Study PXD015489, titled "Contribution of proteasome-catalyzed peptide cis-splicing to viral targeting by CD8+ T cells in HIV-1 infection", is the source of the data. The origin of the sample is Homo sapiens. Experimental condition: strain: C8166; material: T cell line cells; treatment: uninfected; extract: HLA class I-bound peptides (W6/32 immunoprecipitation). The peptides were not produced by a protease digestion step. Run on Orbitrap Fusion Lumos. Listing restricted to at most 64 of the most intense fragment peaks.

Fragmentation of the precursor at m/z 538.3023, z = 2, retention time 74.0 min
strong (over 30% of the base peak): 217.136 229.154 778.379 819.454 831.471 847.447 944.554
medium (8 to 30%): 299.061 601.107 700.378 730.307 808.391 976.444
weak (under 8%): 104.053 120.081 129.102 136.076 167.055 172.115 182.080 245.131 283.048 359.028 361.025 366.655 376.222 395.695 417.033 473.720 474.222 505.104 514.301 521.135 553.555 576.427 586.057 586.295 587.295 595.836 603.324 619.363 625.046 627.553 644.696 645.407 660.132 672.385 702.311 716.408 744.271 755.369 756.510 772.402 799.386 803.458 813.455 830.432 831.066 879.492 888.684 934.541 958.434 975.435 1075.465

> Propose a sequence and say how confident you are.
MLGERLFPL
Confidence in the match: 99%
Lower-ranked matches: nothing close

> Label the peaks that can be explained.
104.053 -> M immonium | 120.081 -> F immonium | 217.136 -> a2 | 229.154 -> y2 | 245.131 -> b2 | 376.222 -> y3 | 587.295 -> b5 | 645.407 -> y5 | 672.385 -> a6 | 700.378 -> b6 | 813.455 -> y7-H2O | 819.454 -> a7 | 831.471 -> y7 | 847.447 -> b7 | 944.554 -> y8

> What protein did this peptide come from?
Polyadenylate-binding protein 1 (PABPC1, P11940), residues 561 to 569 (shared; other genes: 2).

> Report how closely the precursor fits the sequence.
The expected m/z is 538.3021, making the error +0.4 ppm.

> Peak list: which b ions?
b2, b5, b6 and b7.